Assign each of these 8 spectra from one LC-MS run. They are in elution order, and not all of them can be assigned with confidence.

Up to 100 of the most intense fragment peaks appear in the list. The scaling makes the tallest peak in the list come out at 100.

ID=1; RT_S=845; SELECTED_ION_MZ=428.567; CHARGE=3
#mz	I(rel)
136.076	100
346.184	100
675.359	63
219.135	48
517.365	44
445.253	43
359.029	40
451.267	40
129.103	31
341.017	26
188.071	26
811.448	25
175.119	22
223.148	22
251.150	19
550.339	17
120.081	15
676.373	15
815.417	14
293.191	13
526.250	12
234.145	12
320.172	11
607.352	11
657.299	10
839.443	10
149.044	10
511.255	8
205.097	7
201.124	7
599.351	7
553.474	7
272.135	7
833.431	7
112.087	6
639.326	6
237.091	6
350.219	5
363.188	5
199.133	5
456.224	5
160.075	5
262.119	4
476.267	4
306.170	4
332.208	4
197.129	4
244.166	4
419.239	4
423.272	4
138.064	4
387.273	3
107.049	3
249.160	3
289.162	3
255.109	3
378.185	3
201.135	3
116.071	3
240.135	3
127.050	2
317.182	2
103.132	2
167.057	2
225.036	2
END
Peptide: SIHIVGS(-h2o)YVGNR (prob. 0.90)
Chemical formula: C57H90N18O16
Monoisotopic mass: 1282.6782 Da
Intensity explained: 48%
Bonds covered: 9 of 11
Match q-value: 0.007
Neutral mass: 1282.679 Da
Stretches of unproven order: S1-I2, H3-I4
Explained peaks: 136.076: imm(Y) | 346.184: y3 | 445.253: y4 | 451.267: b4 | 811.448: a8 | 175.119: y1 | 251.150: int IH | 550.339: b5 | 676.373: b7 | 815.417: y8-H2O | 320.172: b3-H2O | 607.352: b6 | 839.443: b8 | 201.124: b2 | 272.135: y2-NH3 | 833.431: y8 | 112.087: imm(R-NH3) | 350.219: int HIV | 423.272: a4 | 289.162: y2 | 127.050: int GS(-h2o)

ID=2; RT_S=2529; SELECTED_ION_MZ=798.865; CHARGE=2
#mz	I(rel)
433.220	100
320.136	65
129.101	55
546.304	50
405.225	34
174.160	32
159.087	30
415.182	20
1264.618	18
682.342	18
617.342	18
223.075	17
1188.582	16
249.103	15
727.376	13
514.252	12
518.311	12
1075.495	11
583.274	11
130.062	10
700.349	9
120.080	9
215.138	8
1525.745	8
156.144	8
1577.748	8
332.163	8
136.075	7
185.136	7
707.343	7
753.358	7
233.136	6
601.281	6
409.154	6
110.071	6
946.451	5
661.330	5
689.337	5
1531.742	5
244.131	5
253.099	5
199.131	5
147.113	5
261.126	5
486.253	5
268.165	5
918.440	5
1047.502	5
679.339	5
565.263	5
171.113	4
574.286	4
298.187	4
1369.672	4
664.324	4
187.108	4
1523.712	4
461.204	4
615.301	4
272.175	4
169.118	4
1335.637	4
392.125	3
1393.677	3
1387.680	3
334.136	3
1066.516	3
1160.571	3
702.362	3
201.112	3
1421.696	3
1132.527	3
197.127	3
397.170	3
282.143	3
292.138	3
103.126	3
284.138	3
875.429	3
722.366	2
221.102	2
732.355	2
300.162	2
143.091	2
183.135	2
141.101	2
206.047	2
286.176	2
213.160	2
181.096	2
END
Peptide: IEEDKPYAELWM(ox)G (prob. 0.80)
Neutral mass: 1595.715 Da
Explained peaks: 223.075: y2 | 1188.582: b10 | 1075.495: b9 | 215.138: a2 | 136.075: imm(Y) | 409.154: y3 | 946.451: b8 | 918.440: y8-CH4SO | 1047.502: a9 | 615.301: b5

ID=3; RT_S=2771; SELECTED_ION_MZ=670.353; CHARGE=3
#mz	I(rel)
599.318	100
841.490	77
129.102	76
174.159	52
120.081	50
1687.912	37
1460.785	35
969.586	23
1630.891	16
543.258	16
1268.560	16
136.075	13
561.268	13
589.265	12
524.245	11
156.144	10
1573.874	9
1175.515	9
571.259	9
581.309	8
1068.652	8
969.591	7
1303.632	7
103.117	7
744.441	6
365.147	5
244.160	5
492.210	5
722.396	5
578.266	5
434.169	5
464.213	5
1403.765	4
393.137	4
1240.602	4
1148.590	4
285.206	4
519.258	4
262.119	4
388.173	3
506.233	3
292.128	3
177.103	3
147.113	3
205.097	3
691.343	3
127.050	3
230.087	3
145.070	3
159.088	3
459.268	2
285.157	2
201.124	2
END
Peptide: N(deam)GFGGIGGDYVKPTALANVR with an M+2 precursor (prob. 0.80); alternatively NGFGGIGGDYVKPTALANVR with an M+3 precursor (prob. 0.10)
Neutral mass: 2008.037 Da (M+2 peak)
Explained peaks, taking the likeliest candidate: 841.490: y8 | 120.081: imm(F) | 1687.912: y17 | 1460.785: y14 | 969.586: y9 | 1630.891: y16 | 136.075: imm(Y) | 1573.874: y15 | 1068.652: y10 | 744.441: y7 | 434.169: b5 | 1403.765: y13 | 262.119: int GFG | 292.128: a3 | 177.103: int GF-CO | 205.097: int GF | 459.268: y4 | 285.157: int ANV

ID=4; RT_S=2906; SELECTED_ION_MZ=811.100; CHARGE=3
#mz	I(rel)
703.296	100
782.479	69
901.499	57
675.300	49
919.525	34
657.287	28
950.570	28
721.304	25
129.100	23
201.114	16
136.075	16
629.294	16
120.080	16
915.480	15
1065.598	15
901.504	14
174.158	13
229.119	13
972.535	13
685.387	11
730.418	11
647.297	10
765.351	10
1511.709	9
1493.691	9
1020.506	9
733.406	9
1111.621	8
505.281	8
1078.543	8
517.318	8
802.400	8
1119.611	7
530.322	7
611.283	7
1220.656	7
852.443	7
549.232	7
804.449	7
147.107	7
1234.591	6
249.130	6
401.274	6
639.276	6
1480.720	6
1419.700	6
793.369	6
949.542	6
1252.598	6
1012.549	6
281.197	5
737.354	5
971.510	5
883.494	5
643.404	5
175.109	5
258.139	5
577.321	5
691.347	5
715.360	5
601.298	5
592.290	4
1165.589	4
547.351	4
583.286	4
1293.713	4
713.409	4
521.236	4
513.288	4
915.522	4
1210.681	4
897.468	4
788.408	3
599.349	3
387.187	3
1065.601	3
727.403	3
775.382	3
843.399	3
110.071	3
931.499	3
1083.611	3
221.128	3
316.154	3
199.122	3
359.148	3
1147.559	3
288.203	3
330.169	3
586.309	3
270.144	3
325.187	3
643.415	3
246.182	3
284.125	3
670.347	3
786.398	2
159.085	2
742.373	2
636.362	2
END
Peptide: KESLQESLYSSIDPAPPLSLQK with an M+1 precursor (prob. 0.90)
Chemical formula: C108H176N26O37
Monoisotopic mass: 2429.2690 Da
Intensity explained: 21%
Bonds covered: 10 of 21
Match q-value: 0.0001
Neutral mass: 2430.278 Da (M+1 peak)
Stretches of unproven order: K1-Q5, P14-A15, P16-K22
Explained peaks: 782.479: y7 | 950.570: y9 | 136.075: imm(Y) | 915.480: b8 | 1065.598: y10 | 1078.543: b9 | 802.400: b7 | 1234.591: b11-H2O | 1480.720: b13 | 1252.598: b11 | 715.360: b6 | 1165.589: b10 | 583.286: b10²⁺ | 897.468: b8-H2O | 1147.559: b10-H2O | 330.169: int ESL | 586.309: b5 | 284.125: int DPA

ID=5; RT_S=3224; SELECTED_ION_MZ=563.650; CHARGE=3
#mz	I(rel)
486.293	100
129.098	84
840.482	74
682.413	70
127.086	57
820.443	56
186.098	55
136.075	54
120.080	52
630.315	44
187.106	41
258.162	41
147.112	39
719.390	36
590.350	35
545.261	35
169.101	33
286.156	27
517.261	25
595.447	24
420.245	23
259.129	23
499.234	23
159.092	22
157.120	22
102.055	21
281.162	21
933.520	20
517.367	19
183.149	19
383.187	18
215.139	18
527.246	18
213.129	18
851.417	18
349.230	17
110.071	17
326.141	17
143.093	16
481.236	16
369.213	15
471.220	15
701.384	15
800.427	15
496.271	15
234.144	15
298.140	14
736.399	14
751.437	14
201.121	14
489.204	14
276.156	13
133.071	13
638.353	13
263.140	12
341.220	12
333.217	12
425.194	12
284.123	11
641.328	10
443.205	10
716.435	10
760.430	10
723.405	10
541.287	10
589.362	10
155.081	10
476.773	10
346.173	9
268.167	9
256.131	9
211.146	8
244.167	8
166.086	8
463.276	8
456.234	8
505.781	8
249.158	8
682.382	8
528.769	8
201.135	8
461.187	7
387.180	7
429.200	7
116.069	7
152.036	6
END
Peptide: GQSPGTLLITEAVSVSK with an M+2 precursor (prob. 0.99)
Chemical formula: C73H127N19O26
Monoisotopic mass: 1685.9200 Da
Intensity explained: 17%
Bonds covered: 10 of 16
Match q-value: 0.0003
Neutral mass: 1687.928 Da (M+2 peak)
Stretches of unproven order: G1-Q2, S3-L7, A12-V13
Explained peaks: 820.443: y8 | 147.112: y1 | 719.390: y7 | 590.350: y6 | 420.245: y4 | 102.055: imm(E) | 933.520: y9 | 701.384: y7-H2O | 234.144: y2 | 736.399: b8-H2O | 751.437: y15²⁺ | 333.217: y3 | 641.328: b7

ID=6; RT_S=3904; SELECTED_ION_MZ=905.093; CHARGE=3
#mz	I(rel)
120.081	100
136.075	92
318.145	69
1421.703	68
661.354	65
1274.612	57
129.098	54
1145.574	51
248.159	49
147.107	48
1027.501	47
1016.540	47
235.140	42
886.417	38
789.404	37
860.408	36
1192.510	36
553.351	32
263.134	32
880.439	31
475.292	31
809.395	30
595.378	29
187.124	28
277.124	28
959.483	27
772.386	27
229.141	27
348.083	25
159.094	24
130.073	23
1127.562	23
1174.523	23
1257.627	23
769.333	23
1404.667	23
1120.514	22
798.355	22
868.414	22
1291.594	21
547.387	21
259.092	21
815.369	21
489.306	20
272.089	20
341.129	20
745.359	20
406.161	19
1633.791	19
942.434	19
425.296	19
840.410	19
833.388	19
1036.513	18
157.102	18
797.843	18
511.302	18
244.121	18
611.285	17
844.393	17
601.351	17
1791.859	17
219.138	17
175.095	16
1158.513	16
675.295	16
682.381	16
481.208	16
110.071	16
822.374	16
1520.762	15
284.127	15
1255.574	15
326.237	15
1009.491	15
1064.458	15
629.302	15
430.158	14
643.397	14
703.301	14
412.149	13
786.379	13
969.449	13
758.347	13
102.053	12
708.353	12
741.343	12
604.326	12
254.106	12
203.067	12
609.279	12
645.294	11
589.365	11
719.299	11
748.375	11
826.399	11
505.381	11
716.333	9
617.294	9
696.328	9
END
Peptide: DSSSAGGSSTGGIGAVFEELNQGENITK with an M+1 precursor (prob. 0.90)
Chemical formula: C111H178N32O47
Monoisotopic mass: 2711.2522 Da
Intensity explained: 34%
Bonds covered: 12 of 27
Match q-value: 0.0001
Neutral mass: 2712.257 Da (M+1 peak)
Stretches of unproven order: D1-S2, S3-I13, G14-A15, L20-N21, N25-I26, T27-K28
Explained peaks: 120.081: imm(F) | 1421.703: y12 | 661.354: y6 | 1274.612: y11 | 1145.574: y10 | 248.159: y2 | 1016.540: y9 | 886.417: y8-NH3 | 789.404: y7 | 1192.510: b15 | 475.292: y4 | 772.386: y7-NH3 | 229.141: y4-H2O²⁺ | 1127.562: y10-H2O | 1404.667: y12-NH3 | 1291.594: b16 | 272.089: b3-H2O | 406.161: int FEE | 1520.762: y13 | 1064.458: b13 | 629.302: y11-NH3²⁺ | 430.158: b5-H2O | 604.326: y5 | 203.067: b2

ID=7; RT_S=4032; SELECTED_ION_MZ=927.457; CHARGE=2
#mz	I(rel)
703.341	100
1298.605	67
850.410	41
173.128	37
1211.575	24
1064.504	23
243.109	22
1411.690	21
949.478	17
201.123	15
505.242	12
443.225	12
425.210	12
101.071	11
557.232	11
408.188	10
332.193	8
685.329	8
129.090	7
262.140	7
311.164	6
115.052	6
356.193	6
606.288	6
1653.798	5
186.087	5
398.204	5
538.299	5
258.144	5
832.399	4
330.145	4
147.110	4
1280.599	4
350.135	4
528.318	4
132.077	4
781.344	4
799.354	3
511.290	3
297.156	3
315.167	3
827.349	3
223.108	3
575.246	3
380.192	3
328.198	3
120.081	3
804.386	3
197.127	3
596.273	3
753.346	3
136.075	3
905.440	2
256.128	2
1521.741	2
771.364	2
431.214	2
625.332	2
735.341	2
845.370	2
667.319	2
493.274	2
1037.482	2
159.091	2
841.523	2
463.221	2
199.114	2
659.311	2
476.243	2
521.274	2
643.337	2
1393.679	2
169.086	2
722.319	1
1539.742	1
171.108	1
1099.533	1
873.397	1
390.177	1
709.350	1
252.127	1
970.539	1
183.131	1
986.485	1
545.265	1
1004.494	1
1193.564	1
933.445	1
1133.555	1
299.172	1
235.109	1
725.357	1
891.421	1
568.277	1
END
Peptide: SIGGQISFDVFPTGWDK (prob. 0.99)
Chemical formula: C86H124N20O26
Monoisotopic mass: 1852.8996 Da
Intensity explained: 79%
Bonds covered: 13 of 16
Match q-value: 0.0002
Neutral mass: 1852.899 Da
Specificity: one end was not made by the enzyme
Stretches of unproven order: S1-I2, G14-W15, D16-K17
Explained peaks: 703.341: y6 | 1298.605: y11 | 850.410: y7 | 173.128: a2 | 1211.575: y10 | 1064.504: y9 | 243.109: int GGQ | 1411.690: y12 | 949.478: y8 | 201.123: b2 | 505.242: y4 | 443.225: b5 | 425.210: b5-H2O | 101.071: imm(Q) | 557.232: int PTGWD | 685.329: y6-H2O | 262.140: y2 | 356.193: int IGGQ | 606.288: y5 | 1653.798: y15 | 186.087: int GQ | 538.299: b6-H2O | 258.144: b3 | 832.399: y7-H2O | 1280.599: y11-H2O | 350.135: int SFD | 297.156: b4-H2O | 315.167: b4 | 120.081: imm(F) | 905.440: b9 | 256.128: int PTG | 1521.741: y13-H2O | 625.332: b7-H2O | 159.091: imm(W) | 463.221: int ISFD | 643.337: b7 | 1393.679: y12-H2O | 1539.742: y13 | 1193.564: y10-H2O | 1133.555: b11-H2O | 299.172: int GQI | 235.109: int SF

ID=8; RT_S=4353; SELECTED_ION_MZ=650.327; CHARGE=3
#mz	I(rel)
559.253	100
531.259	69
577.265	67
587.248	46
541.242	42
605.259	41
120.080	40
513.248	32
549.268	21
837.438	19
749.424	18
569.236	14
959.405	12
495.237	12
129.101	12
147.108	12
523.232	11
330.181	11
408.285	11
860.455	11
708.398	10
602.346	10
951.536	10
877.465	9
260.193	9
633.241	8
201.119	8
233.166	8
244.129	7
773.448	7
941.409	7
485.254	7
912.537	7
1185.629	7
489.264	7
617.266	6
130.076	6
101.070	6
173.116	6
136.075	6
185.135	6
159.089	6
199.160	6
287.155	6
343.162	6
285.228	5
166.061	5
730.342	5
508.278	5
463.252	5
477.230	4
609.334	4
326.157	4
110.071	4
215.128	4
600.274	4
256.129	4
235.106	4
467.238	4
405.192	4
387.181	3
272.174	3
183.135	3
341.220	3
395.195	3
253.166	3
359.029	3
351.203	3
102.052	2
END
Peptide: SPVM(ox)ADLN(deam)GGLQFLNDLK (prob. 0.70)
Neutral mass: 1947.959 Da
Explained peaks: 120.080: imm(F) | 749.424: y6 | 959.405: b10 | 129.101: y1-H2O | 860.455: y7-NH3 | 602.346: y5 | 877.465: y7 | 260.193: y2 | 941.409: b10-H2O | 489.264: y4 | 617.266: b6 | 101.070: imm(Q) | 730.342: b7

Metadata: Proteins were proteolysed with trypsin.